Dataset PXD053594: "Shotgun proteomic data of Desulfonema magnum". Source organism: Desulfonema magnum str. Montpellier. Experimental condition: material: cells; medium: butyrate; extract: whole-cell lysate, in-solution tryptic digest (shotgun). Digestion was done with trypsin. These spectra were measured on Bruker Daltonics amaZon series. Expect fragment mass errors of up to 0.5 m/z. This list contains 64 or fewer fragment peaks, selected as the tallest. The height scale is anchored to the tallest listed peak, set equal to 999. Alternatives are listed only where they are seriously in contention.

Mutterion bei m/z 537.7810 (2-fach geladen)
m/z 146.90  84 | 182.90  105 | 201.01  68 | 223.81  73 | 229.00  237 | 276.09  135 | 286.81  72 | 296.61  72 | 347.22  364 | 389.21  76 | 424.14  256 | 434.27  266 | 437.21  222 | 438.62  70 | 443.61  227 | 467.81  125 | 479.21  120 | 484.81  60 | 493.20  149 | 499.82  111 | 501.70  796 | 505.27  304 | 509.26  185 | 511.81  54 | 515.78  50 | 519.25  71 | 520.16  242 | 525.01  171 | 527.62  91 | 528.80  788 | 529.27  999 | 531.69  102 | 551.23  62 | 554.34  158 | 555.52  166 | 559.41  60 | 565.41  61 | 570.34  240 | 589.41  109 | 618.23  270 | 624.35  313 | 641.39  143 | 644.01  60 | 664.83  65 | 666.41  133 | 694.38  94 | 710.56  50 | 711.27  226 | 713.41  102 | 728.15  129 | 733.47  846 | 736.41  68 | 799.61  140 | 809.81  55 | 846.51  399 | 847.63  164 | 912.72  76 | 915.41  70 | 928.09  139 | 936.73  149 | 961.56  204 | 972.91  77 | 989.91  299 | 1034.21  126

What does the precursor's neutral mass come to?
1073.547 Da, found by subtracting 1.00728 from the m/z and multiplying the difference by 2.

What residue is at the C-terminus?
It is lysine (K).

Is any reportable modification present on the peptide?
Modifications to report: none.

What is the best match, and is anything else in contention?
IDINNASAEK (near certain, 99%)

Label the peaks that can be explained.
y2+ at 276.09, y3+ at 347.22, y4+ at 434.27, y5+ at 505.27, p-H2O++ at 528.80, b5+ at 570.34, b6-NH3+ at 624.35, b6+ at 641.39, y7+ at 733.47, y8+ at 846.51, y8+ isotope at 847.63, y9+ at 961.56

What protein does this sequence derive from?
Helix-hairpin-helix motif-containing protein (dnm_052490, A0A975BQ88), residues 154 to 163.